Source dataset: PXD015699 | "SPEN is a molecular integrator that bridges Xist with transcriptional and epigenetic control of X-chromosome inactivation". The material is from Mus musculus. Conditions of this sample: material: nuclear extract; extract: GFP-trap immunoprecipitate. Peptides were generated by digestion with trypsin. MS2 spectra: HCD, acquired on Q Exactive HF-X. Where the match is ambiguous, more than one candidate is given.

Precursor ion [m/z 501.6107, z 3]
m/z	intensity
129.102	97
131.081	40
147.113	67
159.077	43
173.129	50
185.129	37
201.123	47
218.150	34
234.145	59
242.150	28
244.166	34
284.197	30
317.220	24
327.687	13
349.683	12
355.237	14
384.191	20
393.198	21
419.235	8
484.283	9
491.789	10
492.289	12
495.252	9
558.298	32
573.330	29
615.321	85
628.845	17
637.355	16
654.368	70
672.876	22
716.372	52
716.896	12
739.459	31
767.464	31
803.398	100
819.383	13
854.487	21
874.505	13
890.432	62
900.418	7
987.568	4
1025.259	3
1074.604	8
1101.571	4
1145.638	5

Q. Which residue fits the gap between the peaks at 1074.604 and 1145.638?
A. The step is 71.034; alanine (A) has residue mass 71.037 and matches it.

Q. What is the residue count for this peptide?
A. Residue count: 15.

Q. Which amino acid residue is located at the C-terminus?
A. Lysine, i.e. K.

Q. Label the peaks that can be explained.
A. y1 (147.113), y2 (244.166), y8 (874.505), y9 (987.568), y10 (1074.604), y11 (1145.638), y11^2+ (573.330), y12^2+ (637.355), y13^2+ (672.876), b2 (159.077), y1-18 (129.102), y12-17^2+ (628.845), a2 (131.081)

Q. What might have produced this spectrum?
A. ASAQASLASKDKTPK (confident, 99%)

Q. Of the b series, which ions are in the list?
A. b2.

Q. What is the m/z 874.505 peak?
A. Assignment for m/z 874.505: y8, i.e. the last 8 residues (ASKDKTPK), charge 1+.

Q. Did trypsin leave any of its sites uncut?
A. It contains 2, located after K10 and K12.

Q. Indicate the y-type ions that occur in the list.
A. y1, y2, y8, y9, y10, y11, y12 and y13.